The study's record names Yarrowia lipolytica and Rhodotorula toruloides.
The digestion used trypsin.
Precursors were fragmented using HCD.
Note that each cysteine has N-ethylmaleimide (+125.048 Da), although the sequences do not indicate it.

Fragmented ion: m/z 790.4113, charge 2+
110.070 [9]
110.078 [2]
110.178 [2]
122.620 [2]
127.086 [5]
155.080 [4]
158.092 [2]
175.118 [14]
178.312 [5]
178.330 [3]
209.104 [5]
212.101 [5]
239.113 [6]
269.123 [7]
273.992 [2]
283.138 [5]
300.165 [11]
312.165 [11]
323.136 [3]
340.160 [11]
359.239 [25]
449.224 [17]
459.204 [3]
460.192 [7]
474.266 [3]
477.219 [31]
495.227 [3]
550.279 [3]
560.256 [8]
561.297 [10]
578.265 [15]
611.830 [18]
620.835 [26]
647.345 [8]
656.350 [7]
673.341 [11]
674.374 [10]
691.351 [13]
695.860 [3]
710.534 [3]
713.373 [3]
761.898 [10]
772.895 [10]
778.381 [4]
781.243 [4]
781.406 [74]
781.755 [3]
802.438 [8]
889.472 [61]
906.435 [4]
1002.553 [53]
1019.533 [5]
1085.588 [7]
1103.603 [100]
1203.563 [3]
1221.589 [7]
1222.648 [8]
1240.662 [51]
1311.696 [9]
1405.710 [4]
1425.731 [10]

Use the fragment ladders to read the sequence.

Precursor record: m/z 790.4113 | charge 2+ | neutral mass 1578.808 Da.

Reading from the C-terminal end, the y series starts at water plus a proton (19.018):
y1 175.118: +156.100 = R
y3 359.239: +184.121 = a gap that could be A + L/I
y4 474.266: +115.027 = D
y5 561.297: +87.031 = S
y6 674.374: +113.077 = L/I
y7 802.438: +128.064 = Q
y8 889.472: +87.034 = S
y9 1002.553: +113.081 = L/I
y10 1103.603: +101.050 = T
y11 1240.662: +137.059 = H
y12 1311.696: +71.034 = A
y13 1425.731: +114.035 = N
What is left from the last y ion to MH+: 154.08 = a gap that could be G + P

b ladder (N-terminus first), start = proton (1.007):
b2 155.080: +154.073 = a gap that could be G + P
b3 269.123: +114.043 = N
b4 340.160: +71.037 = A
b5 477.219: +137.059 = H
b6 578.265: +101.046 = T
b7 691.351: +113.086 = L/I
b8 778.381: +87.030 = S
b9 906.435: +128.054 = Q
b10 1019.533: +113.098 = L/I
b12 1221.589: +202.056 = a gap that could be D + S
b14 1405.710: +184.121 = a gap that could be A + L/I
From the final b ion to the full peptide (MH+, water subtracted): 156.09 = R

Putting the steps together: {154.073}NAHTLSQLSD{184.121}R. This is not a full sequence. Read L as L or I.

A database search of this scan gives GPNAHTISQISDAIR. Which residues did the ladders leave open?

154.073 = GP (calculated 154.074)
184.121 = AI (calculated 184.121)
The peptide's calculated mass is 1578.811 Da.

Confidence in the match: high, 99%
Identified fragments:
110.070,Imm-H
127.086,a2
155.080,b2
158.092,y1-NH3
175.118,y1
209.104,internal AH
212.101,internal PN
239.113,internal HT
269.123,b3
283.138,internal PNA
312.165,a4
323.136,b4-NH3
340.160,b4
359.239,y3
449.224,a5
459.204,b5-H2O
460.192,b5-NH3
474.266,y4
477.219,b5
560.256,b6-H2O
561.297,y5
578.265,b6
611.830,y11-H2O++
620.835,y11++
647.345,y12-H2O++
656.350,y12++
673.341,b7-H2O
674.374,y6
691.351,b7
713.373,y13++
761.898,y14++
778.381,b8
781.406,precursor-H2O++
802.438,y7
889.472,y8
906.435,b9
1002.553,y9
1019.533,b10
1085.588,y10-H2O
1103.603,y10
1203.563,b12-H2O
1221.589,b12
1222.648,y11-H2O
1240.662,y11
1311.696,y12
1405.710,b14
1425.731,y13